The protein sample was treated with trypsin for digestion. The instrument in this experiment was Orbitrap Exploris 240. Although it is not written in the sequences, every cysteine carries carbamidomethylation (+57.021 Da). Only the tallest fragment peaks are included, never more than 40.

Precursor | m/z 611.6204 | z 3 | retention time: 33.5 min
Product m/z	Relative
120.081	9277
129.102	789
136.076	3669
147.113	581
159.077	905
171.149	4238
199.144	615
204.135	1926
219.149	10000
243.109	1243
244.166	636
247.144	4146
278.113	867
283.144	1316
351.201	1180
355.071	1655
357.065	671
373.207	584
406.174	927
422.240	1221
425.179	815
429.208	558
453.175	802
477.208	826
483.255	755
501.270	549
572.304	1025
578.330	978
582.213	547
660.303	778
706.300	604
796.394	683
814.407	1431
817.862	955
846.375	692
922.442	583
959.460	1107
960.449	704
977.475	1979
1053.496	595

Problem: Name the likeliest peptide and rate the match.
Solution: VVDEAHEMSEQGVAFGK
Certainty: 0.99
Next best: none

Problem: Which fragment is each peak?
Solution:
120.081: Imm-F
129.102: y1-H2O
147.113: y1
171.149: a2
199.144: b2
204.135: y2
351.201: y3
422.240: y4
453.175: int DEAH
578.330: y6
660.303: y12 2+
706.300: b13 2+
817.862: y15 2+
1053.496: y10

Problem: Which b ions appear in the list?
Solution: b2 and b13.

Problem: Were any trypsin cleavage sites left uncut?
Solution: None present.

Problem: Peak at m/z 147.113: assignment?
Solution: m/z 147.113 is y1: the last residue (K), charge 1+.

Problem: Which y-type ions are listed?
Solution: y1, y2, y3, y4, y6, y10, y12 and y15.